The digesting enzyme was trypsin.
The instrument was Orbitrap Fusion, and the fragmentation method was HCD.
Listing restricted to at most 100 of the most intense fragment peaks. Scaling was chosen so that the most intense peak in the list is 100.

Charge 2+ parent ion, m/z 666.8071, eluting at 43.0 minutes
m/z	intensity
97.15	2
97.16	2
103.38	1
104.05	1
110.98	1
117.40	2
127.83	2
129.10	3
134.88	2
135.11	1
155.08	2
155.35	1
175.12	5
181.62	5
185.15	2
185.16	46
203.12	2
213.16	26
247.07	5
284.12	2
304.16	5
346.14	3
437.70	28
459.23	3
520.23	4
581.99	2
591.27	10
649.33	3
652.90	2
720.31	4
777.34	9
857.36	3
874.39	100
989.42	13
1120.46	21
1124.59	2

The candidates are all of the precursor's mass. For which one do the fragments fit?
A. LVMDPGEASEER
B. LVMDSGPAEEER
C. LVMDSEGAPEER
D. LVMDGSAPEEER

Answer: A
Number of matched b and y ions: 12 for A, 8 for B, 8 for C and 8 for D.

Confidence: 99%
Marked peaks: y8 (874.39), a2 (185.16), y8++ (437.70), b2 (213.16), y10 (1120.46), y9 (989.42), y5 (591.27), y7 (777.34), y2 (304.16), MD internal (247.07), y1 (175.12), y6 (720.31), y4 (520.23), b4 (459.23), y8-NH3 (857.36), VMD internal (346.14), PG internal (155.08), PGE internal (284.12), immonium M (104.05)